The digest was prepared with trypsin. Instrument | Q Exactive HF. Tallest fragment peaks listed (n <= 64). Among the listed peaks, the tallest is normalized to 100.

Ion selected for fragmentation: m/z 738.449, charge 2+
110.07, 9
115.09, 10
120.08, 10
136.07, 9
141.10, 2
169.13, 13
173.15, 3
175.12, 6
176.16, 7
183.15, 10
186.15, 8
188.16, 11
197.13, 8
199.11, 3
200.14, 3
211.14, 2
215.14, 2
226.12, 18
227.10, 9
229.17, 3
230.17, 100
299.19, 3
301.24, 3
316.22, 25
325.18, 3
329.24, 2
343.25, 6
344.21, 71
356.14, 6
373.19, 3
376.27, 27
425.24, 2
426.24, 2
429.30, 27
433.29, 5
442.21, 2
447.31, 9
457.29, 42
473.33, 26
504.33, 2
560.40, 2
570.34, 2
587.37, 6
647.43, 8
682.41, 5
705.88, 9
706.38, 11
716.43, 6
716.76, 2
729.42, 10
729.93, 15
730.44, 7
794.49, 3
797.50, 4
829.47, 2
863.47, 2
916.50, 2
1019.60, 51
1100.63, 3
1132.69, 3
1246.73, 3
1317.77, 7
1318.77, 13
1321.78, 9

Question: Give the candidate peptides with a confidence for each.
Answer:
#1 [TMT6plex]-NIPQFSLAK[TMT6plex] (confidence 99%)

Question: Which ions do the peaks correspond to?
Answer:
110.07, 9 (?)
115.09, 10 (?)
120.08, 10 (immonium F)
136.07, 9 (?)
141.10, 2 (?)
169.13, 13 (?)
173.15, 3 (?)
175.12, 6 (?)
176.16, 7 (?)
183.15, 10 (int. IP-CO)
186.15, 8 (?)
188.16, 11 (?)
197.13, 8 (?)
199.11, 3 (?)
200.14, 3 (?)
211.14, 2 (int. IP)
215.14, 2 (?)
226.12, 18 (int. PQ)
227.10, 9 (?)
229.17, 3 (?)
230.17, 100 (intact tag)
299.19, 3 (?)
301.24, 3 (?)
316.22, 25 (a1)
325.18, 3 (?)
329.24, 2 (?)
343.25, 6 (?)
344.21, 71 (b1)
356.14, 6 (?)
373.19, 3 (int. PQF)
376.27, 27 (y1)
425.24, 2 (?)
426.24, 2 (?)
429.30, 27 (a2)
433.29, 5 (?)
442.21, 2 (?)
447.31, 9 (y2)
457.29, 42 (b2)
473.33, 26 (?)
504.33, 2 (?)
560.40, 2 (y3)
570.34, 2 (?)
587.37, 6 (?)
647.43, 8 (y4)
682.41, 5 (b4)
705.88, 9 (?)
706.38, 11 (?)
716.43, 6 (?)
716.76, 2 (?)
729.42, 10 (?)
729.93, 15 (precursor-NH3 2+)
730.44, 7 (?)
794.49, 3 (y5)
797.50, 4 (?)
829.47, 2 (b5)
863.47, 2 (?)
916.50, 2 (b6)
1019.60, 51 (y7)
1100.63, 3 (b8)
1132.69, 3 (y8)
1246.73, 3 (?)
1317.77, 7 (?)
1318.77, 13 (?)
1321.78, 9 (?)